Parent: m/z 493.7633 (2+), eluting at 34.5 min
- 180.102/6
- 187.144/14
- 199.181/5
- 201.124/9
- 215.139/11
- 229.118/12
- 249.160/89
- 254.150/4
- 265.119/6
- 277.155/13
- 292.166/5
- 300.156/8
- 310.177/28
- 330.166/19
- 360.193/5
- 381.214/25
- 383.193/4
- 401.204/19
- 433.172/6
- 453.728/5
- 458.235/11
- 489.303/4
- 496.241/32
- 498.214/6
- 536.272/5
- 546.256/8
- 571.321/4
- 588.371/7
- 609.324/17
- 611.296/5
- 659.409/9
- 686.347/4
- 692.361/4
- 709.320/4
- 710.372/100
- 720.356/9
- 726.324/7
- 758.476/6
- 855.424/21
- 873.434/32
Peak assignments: y2 +YK (310.177), y3 +A (381.214), y4 +D (496.241), y5 +I (609.324), y6 +T (710.372), y7 +Y (873.434), b2 +LY (277.155), y2-H2O (292.166), y6-H2O (692.361), y7-H2O (855.424), b3-H2O (360.193), a2 (249.160), internal-TI-CO (187.144), internal-TI (215.139), internal-YT (265.119), internal-IDA (300.156), internal-TID (330.166), internal-TIDA (401.204)
Likeliest peptide: LYTIDAYK
Reliability: 99%
PTMs: none
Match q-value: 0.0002
Species: Chlorobaculum tepidum
Neutral mass: 985.512 Da
Order not fixed by the main ion series: Y7-K8
Probably mixed in: IDVAVATVAK (2+, m/z 493.80): b2 (229.118), y5 (489.303), y6 (588.371), y7 (659.409), y8 (758.476)

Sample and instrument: The sample material stems from Chlorobaculum tepidum TLS. Recorded for this sample: material: extracellular sulfur globules; time: 40 hours post incubation. Protease: trypsin. Dissociation method: HCD.